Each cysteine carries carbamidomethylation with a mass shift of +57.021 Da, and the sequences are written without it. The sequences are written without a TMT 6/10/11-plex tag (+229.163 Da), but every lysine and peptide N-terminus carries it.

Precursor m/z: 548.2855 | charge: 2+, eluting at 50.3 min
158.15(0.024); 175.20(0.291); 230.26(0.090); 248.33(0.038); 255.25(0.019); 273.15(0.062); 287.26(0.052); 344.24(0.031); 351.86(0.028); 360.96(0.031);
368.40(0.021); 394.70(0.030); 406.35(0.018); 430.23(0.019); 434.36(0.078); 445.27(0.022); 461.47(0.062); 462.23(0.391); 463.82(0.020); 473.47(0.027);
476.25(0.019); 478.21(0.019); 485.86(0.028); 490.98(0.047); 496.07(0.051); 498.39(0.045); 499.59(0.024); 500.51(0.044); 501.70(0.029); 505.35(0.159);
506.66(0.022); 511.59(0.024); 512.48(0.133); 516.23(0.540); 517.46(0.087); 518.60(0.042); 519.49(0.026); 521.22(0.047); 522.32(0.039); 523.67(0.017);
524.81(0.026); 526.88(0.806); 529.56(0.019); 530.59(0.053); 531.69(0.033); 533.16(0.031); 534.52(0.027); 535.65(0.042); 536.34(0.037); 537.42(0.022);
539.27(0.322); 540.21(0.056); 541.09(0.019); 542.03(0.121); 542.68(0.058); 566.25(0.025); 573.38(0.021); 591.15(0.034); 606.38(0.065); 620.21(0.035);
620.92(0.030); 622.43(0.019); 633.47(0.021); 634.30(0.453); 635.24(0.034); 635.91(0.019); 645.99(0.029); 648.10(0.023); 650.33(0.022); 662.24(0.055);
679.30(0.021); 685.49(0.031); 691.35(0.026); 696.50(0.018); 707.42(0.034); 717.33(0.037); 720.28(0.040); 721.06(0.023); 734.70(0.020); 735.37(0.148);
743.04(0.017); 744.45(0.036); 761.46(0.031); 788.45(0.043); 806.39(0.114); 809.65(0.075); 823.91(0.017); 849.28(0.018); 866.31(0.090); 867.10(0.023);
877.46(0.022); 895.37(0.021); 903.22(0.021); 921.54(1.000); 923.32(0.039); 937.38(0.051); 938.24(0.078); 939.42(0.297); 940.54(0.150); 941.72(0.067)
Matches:
  GFAETADR | 0.99
Modifications: only the fixed ones | Precursor mass error: +0.5 ppm | Bonds covered: 7 of 7 | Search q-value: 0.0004 | Protein match: SET domain-containing protein (PAPYR_4693, A0ABQ8UJJ2) | Organism: Paratrimastix pyriformis | Observed mass: 1094.556 Da
Labelled peaks:
158.15 y(1)-NH3
175.20 y(1)
273.15 y(2)-NH3
287.26 b(1)
344.24 y(3)-NH3
406.35 a(2)
434.36 b(2)
445.27 y(4)-NH3
462.23 y(4)
505.35 b(3)
539.27 prec-H2O++
573.38 y(5)-H2O
634.30 b(4)
635.24 b(4) 13C
735.37 b(5)
788.45 b(6)-H2O
806.39 b(6)
921.54 b(7)

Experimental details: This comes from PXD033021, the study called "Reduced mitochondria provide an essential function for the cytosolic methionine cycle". Organism: Paratrimastix pyriformis. The sample: material: cells; tmt channels: differential centrifugation subcellular fractions (LOPIT). Digested with trypsin. The instrument in this experiment was Orbitrap Fusion; ions were fragmented by CID. Expect fragment mass errors of up to 0.5 m/z.